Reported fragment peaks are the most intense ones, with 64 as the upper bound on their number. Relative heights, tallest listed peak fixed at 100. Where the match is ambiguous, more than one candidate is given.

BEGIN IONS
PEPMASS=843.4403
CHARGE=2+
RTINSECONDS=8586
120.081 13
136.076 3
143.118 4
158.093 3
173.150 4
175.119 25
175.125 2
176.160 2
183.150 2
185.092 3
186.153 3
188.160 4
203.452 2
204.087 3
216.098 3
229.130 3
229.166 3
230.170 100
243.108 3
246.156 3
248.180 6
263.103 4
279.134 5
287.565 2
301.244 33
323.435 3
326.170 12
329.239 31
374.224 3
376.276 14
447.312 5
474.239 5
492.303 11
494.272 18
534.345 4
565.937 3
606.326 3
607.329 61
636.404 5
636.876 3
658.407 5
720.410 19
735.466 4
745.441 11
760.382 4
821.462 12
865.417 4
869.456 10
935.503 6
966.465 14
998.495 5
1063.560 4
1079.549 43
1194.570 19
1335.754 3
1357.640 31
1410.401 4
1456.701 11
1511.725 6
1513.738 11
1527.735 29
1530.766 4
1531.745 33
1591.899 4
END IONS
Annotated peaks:
175.119 y1
246.156 y2
494.272 y4
865.417 y7
966.465 y8
1079.549 y9
1194.570 y10
1357.640 y11
329.239 b1
492.303 b2
607.329 b3
720.410 b4
821.462 b5
935.503 b6
1063.560 b7
158.093 y1-NH3
229.130 y2-NH3
301.244 a1
216.098 int TN
243.108 int NQ
120.081 imm(F)
136.076 imm(Y)
230.170 cleaved tag
Proposed peptide: (tmt)-VYDITNQETFAR
Reliability: firm
Modified residues: a TMT 6/10/11-plex tag on the N-terminus | Formula: C72[13C]4H117N18[15N]O24 | Error: +2.2 ppm | Intensity explained: 65% | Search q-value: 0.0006 | From protein: Ras-related protein Rab-5B (RAB5B, P61020) | Observed mass: 1684.866 Da | Cleavage: one end was not made by the enzyme | Stretches of unproven order: T9-F10

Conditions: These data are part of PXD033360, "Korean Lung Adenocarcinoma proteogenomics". Organism of origin: Homo sapiens. Recorded for this sample: material: lung tissue; clinical group: never-smoker lung adenocarcinoma without EGFR or ALK alteration; extract: tryptic peptides, high-pH reversed-phase fraction, global proteome; fraction: 14. enzyme=trypsin. Peptides were fragmented with HCD and the spectra were recorded on Q Exactive.